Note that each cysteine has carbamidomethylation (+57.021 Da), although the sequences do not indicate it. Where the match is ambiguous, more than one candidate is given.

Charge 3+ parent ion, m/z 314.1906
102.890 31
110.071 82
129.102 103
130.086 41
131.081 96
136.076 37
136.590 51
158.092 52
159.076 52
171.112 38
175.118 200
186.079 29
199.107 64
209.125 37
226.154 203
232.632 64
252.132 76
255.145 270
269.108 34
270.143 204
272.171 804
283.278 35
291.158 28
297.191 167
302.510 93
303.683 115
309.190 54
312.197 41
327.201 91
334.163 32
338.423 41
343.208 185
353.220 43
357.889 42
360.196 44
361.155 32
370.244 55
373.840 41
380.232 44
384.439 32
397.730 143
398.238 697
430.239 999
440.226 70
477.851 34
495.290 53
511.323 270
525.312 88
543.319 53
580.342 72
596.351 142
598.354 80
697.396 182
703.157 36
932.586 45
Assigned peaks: 430.239 [y4+]; 272.171 [y2+]; 398.238 [b4+]; 255.145 [y2-NH3+]; 511.323 [b5+]; 270.143 [internal-PTA]; 226.154 [b2+]; 175.118 [y1+]; 343.208 [y3+]; 697.396 [y7-H2O+]; 397.730 [y8-H2O++]; 596.351 [y6-H2O+]; 131.081 [internal-SA-CO]; 327.201 [b3+]; 525.312 [y5-H2O+]; 598.354 [b6+]; 252.132 [internal-PTA-H2O]; 580.342 [b6-H2O+]; 199.107 [internal-PT]; 370.244 [a4+]; 309.190 [b3-H2O+]; 543.319 [y5+]; 158.092 [y1-NH3+]; 159.076 [internal-SA]; 136.590 [y2++]; 380.232 [b4-H2O+]; 171.112 [internal-PT-CO]; 209.125 [b2-NH3+]
Assignment: KPTALSAPR, 99%
Mods: none
Chemical formula: C41H73N13O12
Theoretical neutral mass: 939.5502 Da
Matched intensity: 79%
Species: Homo sapiens
Observed mass: 939.550 Da
Order not fixed by the main ion series: K1-P2

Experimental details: The sample originates from Homo sapiens. Proteolysis was carried out with trypsin. Dissociation method: HCD.